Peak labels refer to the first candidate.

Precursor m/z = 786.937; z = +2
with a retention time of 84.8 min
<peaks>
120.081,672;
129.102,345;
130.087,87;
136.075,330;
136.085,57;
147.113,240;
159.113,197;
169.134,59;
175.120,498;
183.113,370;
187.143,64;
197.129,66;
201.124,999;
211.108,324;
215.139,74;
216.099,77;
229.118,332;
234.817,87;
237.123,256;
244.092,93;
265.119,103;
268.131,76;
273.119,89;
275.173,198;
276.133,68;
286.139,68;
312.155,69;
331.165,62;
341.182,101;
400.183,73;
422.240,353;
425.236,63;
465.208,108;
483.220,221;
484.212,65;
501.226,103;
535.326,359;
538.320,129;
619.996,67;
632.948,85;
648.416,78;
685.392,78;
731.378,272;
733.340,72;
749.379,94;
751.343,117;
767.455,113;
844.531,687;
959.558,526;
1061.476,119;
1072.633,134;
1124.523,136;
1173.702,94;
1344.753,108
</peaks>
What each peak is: 147.113 [y(1) +K], 275.173 [y(2) +Q], 422.240 [y(3) +F], 535.326 [y(4) +L], 648.416 [y(5) +I], 844.531 [y(7) +PV], 959.558 [y(8) +D], 1072.633 [y(9) +I], 1173.702 [y(10) +T], 1344.753 [y(12) +GN], 229.118 [b(2) +(+42.01)-SV], 286.139 [b(3) +G], 400.183 [b(4) +N], 501.226 [b(5) +T], 129.102 [y(1)-H2O], 130.087 [y(1)-NH3], 211.108 [b(2)-H2O], 268.131 [b(3)-H2O], 483.220 [b(5)-H2O], 484.212 [b(5)-NH3], 201.124 [a(2)], 169.134 [int PV-CO], 187.143 [int TI-CO], 197.129 [int PV], 215.139 [int TI], 216.099 [int NT], 273.119 [int GNT], 276.133 [int FQ], 312.155 [int DPV], 120.081 [immonium F]
Proposed sequence: (+42.01)-SVGNTIDPVILFQK
Confidence: 0.80
Neutral mass: 1571.859 Da

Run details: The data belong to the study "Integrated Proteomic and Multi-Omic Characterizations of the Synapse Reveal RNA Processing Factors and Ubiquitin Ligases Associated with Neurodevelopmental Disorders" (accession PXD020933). Species in the dataset: Homo sapiens and Mus musculus. Experimental condition: strain: hiPSC-derived induced neurons; material: induced neurons; time: 3 weeks; extract: postsynaptic density fraction. The proteins had been digested by trypsin. Acquisition details: instrument Q Exactive, fragmentation HCD.